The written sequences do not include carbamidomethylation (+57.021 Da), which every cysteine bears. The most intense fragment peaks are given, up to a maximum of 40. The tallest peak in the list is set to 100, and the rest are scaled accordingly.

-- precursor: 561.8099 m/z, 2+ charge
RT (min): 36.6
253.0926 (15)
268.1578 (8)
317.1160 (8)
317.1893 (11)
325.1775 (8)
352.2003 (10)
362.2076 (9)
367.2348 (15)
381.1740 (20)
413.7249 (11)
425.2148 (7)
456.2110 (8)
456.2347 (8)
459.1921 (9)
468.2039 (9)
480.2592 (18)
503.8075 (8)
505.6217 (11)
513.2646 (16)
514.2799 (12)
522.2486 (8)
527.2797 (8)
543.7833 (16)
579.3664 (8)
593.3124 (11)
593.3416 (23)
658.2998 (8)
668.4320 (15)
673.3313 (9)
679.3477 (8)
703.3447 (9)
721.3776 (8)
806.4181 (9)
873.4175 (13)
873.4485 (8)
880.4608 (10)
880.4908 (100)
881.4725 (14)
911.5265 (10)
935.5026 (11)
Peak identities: 317.1893 y3 | 480.2592 y4 | 593.3416 y5 | 880.4908 y8 | 806.4181 b7
Putative peptide: EISSLLYAAR (prob. 0.90)
Mods: none
Elemental formula: C50H83N13O16
Monoisotopic mass: 1121.6081 Da
Explained intensity: 31%
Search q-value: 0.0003
Source protein: tRNA dimethylallyltransferase (miaA, B8GXU1)
Residues: 130-139
Precursor neutral mass: 1121.605 Da
Stretches of unproven order: E1-I2, S3-L5, A8-R10

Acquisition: This sample is of Caulobacter vibrioides NA1000 origin. Experimental condition: strain: NA1000; medium: PYE. Proteins were digested with trypsin. The instrument in this experiment was timsTOF Pro.